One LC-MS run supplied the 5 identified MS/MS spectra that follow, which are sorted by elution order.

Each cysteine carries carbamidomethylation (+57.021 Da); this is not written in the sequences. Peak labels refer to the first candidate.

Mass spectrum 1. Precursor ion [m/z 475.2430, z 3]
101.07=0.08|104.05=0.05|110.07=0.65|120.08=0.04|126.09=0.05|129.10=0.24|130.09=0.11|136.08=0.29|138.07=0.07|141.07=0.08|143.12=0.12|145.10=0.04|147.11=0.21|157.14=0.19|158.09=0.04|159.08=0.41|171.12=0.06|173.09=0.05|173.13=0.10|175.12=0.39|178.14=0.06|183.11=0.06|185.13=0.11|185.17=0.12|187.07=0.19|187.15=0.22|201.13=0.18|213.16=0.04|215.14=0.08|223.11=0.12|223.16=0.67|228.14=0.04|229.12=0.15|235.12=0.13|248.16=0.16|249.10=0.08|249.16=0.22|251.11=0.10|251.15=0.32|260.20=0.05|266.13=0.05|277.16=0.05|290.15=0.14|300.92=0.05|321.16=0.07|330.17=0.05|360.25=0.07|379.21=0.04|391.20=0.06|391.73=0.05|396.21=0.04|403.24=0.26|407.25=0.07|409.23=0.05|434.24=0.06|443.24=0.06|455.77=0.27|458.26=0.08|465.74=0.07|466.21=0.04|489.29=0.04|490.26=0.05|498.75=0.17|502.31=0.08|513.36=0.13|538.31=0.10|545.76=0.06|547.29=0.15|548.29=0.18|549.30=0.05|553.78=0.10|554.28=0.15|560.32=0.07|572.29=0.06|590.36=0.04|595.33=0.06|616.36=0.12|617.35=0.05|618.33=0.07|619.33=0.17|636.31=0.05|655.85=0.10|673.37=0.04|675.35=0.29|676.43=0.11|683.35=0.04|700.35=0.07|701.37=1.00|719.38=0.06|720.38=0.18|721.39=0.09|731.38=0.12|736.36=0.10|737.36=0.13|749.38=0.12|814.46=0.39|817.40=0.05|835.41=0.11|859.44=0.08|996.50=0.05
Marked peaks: 101.07 -> Q immonium, 110.07 -> H immonium, 158.09 -> y1-NH3, 159.08 -> a2, 175.12 -> y1, 187.07 -> b2, 290.15 -> y2, 379.21 -> int LQH, 403.24 -> y3, 498.75 -> y8²⁺, 502.31 -> y4, 553.78 -> y9-H2O²⁺, 554.28 -> y9-NH3²⁺, 616.36 -> y5, 619.33 -> y10²⁺, 731.38 -> y6, 859.44 -> y7, 996.50 -> y8
Possible identities:
- DALQHQN[Deamidated]NVLDR (confidence 95%)

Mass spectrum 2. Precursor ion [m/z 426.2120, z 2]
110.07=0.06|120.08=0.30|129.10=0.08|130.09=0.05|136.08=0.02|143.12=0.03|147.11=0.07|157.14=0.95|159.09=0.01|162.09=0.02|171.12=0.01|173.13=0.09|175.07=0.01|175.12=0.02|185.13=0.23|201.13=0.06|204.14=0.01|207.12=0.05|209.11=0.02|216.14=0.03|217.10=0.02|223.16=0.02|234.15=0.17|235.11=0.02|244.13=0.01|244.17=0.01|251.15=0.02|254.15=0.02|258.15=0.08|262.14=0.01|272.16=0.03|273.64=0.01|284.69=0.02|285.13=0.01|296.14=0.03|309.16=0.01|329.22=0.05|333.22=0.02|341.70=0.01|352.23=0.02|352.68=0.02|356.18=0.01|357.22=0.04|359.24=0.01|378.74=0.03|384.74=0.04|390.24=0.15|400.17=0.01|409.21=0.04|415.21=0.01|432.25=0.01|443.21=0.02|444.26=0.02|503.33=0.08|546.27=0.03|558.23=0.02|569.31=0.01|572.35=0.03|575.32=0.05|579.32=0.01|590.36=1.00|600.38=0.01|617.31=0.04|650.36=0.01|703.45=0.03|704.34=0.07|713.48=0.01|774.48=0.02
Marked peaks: 110.07 -> H immonium, 120.08 -> F immonium, 129.10 -> y1-H2O, 130.09 -> y1-NH3, 147.11 -> y1, 207.12 -> a2, 217.10 -> b2-H2O, 235.11 -> b2, 244.13 -> y2-H2O, 262.14 -> y2, 273.64 -> y4²⁺, 309.16 -> y5²⁺, 352.68 -> y6²⁺, 409.21 -> y3, 415.21 -> a4, 443.21 -> b4, 546.27 -> y4, 617.31 -> y5, 704.34 -> y6
Possible identities:
- FSAHFDK (confidence 90%)

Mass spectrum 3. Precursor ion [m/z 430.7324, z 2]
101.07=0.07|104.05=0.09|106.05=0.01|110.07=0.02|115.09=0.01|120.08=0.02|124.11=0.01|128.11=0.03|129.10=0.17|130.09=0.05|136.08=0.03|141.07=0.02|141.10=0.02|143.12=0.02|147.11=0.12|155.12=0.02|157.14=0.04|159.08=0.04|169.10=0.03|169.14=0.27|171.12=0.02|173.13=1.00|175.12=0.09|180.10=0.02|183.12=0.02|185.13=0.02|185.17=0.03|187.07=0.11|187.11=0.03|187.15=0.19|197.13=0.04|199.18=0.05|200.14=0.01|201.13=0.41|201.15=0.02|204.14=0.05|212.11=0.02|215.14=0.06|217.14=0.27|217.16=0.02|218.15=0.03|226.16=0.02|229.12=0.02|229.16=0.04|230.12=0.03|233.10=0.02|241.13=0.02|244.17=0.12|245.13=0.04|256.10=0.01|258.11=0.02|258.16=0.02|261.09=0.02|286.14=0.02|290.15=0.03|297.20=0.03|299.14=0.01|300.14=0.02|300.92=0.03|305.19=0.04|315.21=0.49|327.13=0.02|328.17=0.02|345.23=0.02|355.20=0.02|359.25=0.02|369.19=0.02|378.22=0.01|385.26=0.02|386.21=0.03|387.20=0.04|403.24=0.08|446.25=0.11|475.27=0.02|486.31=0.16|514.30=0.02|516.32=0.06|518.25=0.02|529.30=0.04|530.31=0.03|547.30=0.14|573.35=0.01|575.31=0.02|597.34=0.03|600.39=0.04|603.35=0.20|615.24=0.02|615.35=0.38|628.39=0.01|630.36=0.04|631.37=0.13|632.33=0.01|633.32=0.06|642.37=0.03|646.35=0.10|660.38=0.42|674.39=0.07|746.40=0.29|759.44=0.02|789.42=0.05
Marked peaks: 159.08 -> a2, 175.12 -> y1, 187.07 -> b2, 230.12 -> a3, 258.11 -> b3, 290.15 -> y2, 327.13 -> b4-H2O, 386.21 -> y3-NH3, 403.24 -> y3, 516.32 -> y4, 603.35 -> y5, 674.39 -> y6, 789.42 -> y7
Possible identities:
- AN[Deamidated]ASILDR (confidence 90%)

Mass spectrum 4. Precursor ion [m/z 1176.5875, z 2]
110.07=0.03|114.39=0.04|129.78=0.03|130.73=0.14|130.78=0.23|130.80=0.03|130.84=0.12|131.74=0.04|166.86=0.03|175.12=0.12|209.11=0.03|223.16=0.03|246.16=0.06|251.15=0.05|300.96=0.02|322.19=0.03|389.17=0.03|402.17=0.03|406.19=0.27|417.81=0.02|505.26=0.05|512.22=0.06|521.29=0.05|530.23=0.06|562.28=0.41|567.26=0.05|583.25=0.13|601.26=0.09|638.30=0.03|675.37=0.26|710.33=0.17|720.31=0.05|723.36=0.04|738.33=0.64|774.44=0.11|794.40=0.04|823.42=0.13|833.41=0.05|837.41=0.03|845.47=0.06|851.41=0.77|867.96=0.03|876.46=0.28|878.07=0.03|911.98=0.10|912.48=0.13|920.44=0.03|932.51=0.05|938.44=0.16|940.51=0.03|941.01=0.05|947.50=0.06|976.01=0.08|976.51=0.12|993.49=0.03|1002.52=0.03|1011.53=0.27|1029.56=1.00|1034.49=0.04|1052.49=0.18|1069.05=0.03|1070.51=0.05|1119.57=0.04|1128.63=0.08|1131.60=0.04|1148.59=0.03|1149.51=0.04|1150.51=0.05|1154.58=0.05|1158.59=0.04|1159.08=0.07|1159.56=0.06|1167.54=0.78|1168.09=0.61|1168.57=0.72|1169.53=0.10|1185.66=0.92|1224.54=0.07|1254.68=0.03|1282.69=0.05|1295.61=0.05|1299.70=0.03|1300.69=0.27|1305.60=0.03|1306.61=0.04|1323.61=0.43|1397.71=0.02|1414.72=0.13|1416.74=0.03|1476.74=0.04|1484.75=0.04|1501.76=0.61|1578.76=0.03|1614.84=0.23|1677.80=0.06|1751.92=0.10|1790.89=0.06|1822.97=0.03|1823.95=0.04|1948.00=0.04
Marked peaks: 110.07 -> H immonium, 175.12 -> y1, 209.11 -> int AH, 223.16 -> int HI-CO, 246.16 -> y2, 251.15 -> int HI, 322.19 -> int AHI, 389.17 -> y3-NH3, 402.17 -> b5, 406.19 -> y3, 505.26 -> y4, 512.22 -> b7-H2O, 530.23 -> b7, 562.28 -> y5, 583.25 -> b8-H2O, 601.26 -> b8, 675.37 -> y6, 710.33 -> a9, 720.31 -> b9-H2O, 738.33 -> b9, 774.44 -> y7, 823.42 -> a10, 845.47 -> y8, 851.41 -> b10, 876.46 -> y17²⁺, 911.98 -> y18²⁺, 912.48 -> y18²⁺ isotope, 920.44 -> b11-H2O, 932.51 -> y9, 938.44 -> b11, 947.50 -> y19²⁺, 976.01 -> y20²⁺, 976.51 -> y20²⁺ isotope, 1002.52 -> y21-H2O²⁺, 1011.53 -> y21²⁺, 1029.56 -> y10, 1052.49 -> b12, 1069.05 -> y22²⁺, 1119.57 -> y23²⁺, 1128.63 -> y11, 1149.51 -> b13-H2O, 1150.51 -> b13-H2O isotope, 1185.66 -> y12, 1224.54 -> b14, 1282.69 -> y13-H2O, 1295.61 -> a15, 1300.69 -> y13, 1305.60 -> b15-H2O, 1306.61 -> b15-H2O isotope, 1323.61 -> b15, 1397.71 -> y14-NH3, 1414.72 -> y14, 1484.75 -> y15-NH3, 1501.76 -> y15, 1614.84 -> y16, 1677.80 -> b19, 1751.92 -> y17, 1790.89 -> b20
Possible identities:
- GGTDAGAAHISNN[Deamidated]GVPSAVIGVCAR (confidence 99%)

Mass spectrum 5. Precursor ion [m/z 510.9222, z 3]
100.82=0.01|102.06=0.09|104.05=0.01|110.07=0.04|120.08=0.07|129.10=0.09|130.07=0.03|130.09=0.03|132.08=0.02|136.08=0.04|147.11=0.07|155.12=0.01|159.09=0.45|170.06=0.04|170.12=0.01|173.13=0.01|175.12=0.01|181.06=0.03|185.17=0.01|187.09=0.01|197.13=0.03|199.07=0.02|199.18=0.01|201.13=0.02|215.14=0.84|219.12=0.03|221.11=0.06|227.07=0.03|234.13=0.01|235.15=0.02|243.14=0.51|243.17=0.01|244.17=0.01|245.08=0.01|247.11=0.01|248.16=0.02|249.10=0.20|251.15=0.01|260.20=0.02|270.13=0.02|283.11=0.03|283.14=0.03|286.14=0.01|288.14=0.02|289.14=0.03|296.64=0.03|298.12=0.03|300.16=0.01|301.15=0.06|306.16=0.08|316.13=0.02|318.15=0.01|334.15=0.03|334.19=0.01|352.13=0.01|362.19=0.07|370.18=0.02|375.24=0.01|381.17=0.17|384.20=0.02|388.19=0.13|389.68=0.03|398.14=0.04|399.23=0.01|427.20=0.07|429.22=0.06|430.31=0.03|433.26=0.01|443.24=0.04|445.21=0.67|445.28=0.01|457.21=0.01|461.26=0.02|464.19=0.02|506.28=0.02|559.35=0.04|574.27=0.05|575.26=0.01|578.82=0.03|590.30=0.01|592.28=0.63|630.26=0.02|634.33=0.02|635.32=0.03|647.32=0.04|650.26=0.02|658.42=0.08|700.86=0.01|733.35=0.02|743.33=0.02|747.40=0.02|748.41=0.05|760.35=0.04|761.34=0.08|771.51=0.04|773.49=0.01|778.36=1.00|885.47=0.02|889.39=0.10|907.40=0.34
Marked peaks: 102.06 -> a1, 104.05 -> M immonium, 110.07 -> H immonium, 175.12 -> y1, 227.07 -> b2-H2O, 245.08 -> b2, 375.24 -> y3, 443.24 -> y7²⁺, 506.28 -> y4, 578.82 -> y10²⁺, 634.33 -> y11-H2O²⁺, 635.32 -> y5, 700.86 -> y12²⁺, 748.41 -> y6, 885.47 -> y7
Possible identities:
- EDEGTLHLEMLSR via the M+1 peak (confidence 85%)
- anything else (confidence 15%)

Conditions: Digestion was done with trypsin. The peptide ions were fragmented by HCD; the mass spectrometer was Q Exactive HF-X.